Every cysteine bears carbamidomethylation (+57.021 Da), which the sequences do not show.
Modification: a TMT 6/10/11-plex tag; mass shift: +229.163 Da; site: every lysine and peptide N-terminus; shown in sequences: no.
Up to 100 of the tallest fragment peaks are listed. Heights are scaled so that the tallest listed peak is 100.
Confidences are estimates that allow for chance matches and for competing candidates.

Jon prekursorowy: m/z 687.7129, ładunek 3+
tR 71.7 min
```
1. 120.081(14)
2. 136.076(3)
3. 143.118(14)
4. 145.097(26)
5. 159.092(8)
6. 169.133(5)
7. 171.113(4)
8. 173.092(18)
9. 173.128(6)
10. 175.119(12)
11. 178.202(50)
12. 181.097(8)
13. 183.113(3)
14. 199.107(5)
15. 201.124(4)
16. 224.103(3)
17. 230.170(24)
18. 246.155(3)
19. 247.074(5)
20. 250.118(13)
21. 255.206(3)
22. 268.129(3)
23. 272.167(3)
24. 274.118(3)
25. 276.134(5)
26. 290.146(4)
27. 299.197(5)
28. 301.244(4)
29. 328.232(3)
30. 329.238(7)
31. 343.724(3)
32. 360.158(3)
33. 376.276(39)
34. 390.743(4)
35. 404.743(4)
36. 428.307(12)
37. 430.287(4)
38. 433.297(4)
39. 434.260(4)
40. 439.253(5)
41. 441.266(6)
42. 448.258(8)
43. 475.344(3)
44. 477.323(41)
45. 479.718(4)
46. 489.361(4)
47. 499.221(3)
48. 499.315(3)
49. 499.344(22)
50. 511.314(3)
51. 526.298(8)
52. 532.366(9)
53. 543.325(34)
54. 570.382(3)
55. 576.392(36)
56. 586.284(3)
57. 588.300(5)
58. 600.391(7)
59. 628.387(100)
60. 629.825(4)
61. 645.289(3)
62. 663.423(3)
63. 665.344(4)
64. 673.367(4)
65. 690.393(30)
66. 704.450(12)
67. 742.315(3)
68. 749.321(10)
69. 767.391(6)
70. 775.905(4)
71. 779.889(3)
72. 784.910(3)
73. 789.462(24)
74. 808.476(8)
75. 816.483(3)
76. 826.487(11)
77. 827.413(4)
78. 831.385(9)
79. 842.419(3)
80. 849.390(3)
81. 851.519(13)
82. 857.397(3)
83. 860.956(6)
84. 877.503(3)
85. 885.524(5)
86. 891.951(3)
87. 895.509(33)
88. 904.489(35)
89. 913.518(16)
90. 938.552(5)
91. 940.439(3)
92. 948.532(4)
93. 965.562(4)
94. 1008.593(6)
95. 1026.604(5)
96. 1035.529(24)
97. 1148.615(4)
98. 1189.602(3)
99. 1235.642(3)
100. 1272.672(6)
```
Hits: {"VVAEPTSLMDVFPTVAR": 0.99}
Theoretical neutral mass: 2060.1179 Da
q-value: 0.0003
Protein match: Steryl-sulfatase (Sts, P50427)
Position in protein: 401-417
Organism: Mus musculus
Neutral mass: 2060.117 Da
Stretches of unproven order: P5-T6, P13-V15
Ions assigned:
- 175.119: y1+
- 246.155: y2+
- 543.325: y5+
- 272.167: y5++
- 690.393: y6+
- 789.462: y7+
- 904.489: y8+
- 1035.529: y9+
- 1148.615: y10+
- 1235.642: y11+
- 329.238: b1+
- 428.307: b2+
- 499.344: b3+
- 628.387: b4+
- 826.487: b6+
- 913.518: b7+
- 1026.604: b8+
- 1272.672: b10+
- 526.298: y5-NH3+
- 673.367: y6-NH3+
- 808.476: b6-H2O+
- 895.509: b7-H2O+
- 1008.593: b8-H2O+
- 301.244: a1+
- 600.391: a4+
- 885.524: a7+
- 143.118: internal VA-CO
- 171.113: internal VA
- 173.128: internal SL-CO
- 181.097: internal PT-H2O
- 183.113: internal SL-H2O
- 199.107: internal PT
- 201.124: internal SL
- 247.074: internal MD
- 360.158: internal LMD
- 645.289: internal PTSLMD
- 120.081: immonium F
- 230.170: tag ion

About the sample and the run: This sample is of Mus musculus origin. Sample conditions: run type: fraction series; material: liver; genotype: Hlcs floxed; time: 24 h fasted; tmt mix: eGFP-injected control and iCre-injected Hlcs liver knockout; fraction: 9. Cleaved with trypsin. Instrument and fragmentation method: Orbitrap Fusion Lumos, HCD.